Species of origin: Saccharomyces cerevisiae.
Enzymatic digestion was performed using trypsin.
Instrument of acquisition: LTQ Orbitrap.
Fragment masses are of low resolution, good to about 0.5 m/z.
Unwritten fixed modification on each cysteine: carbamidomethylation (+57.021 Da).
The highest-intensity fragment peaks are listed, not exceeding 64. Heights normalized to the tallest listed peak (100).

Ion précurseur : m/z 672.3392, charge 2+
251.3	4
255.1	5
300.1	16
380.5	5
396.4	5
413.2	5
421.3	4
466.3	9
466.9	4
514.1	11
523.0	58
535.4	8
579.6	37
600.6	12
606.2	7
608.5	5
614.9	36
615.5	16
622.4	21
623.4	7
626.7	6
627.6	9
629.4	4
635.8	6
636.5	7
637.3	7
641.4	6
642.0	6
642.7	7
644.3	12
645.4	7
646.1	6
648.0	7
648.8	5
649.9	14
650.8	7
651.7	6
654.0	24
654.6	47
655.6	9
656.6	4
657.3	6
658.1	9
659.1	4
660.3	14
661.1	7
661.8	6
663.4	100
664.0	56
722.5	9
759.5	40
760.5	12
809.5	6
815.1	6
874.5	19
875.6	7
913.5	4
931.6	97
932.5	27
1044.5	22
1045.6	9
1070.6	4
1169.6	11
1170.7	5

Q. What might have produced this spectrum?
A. DALLGDHSNFVR
Confidence in the match: confident

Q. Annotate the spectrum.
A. 300.1 = b3 | 413.2 = b4 | 421.3 = y3 | 466.3 = y8²⁺ | 514.1 = y9-H2O²⁺ | 523.0 = y9²⁺ | 535.4 = y4 | 579.6 = y10²⁺ | 614.9 = y11²⁺ | 622.4 = y5 | 623.4 = y5 isotope | 663.4 = prec-H2O²⁺ | 722.5 = b7 | 759.5 = y6 | 760.5 = y6 isotope | 809.5 = b8 | 874.5 = y7 | 875.6 = y7 isotope | 913.5 = y8-H2O | 931.6 = y8 | 932.5 = y8 isotope | 1044.5 = y9 | 1045.6 = y9 isotope | 1070.6 = b10 | 1169.6 = b11 | 1170.7 = b11 isotope

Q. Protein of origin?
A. Glucose-6-phosphate 1-dehydrogenase (ZWF1, P11412), residues 425 to 436.